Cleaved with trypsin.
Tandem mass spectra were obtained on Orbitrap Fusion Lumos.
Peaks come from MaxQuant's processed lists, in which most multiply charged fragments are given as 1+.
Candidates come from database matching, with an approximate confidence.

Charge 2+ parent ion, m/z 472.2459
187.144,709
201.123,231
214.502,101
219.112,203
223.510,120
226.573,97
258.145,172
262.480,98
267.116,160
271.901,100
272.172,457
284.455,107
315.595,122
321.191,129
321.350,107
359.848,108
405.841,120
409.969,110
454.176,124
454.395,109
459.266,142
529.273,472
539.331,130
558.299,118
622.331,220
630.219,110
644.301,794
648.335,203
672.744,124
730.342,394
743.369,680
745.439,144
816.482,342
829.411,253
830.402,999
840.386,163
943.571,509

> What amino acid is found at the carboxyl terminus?
Arginine, written R.

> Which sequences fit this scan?
LSVDQEPR
Confidence: 0.99

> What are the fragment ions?
201.123 is b2+, 272.172 is y2+, 529.273 is y4+, 644.301 is y5+, 743.369 is y6+, 830.402 is y7+

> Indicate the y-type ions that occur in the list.
y2, y4, y5, y6 and y7.

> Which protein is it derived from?
Protein ECM21 (ECM21, P38167), residues 139 to 146.

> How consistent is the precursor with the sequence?
Since the calculated m/z is 472.2458, the error works out to +0.2 ppm.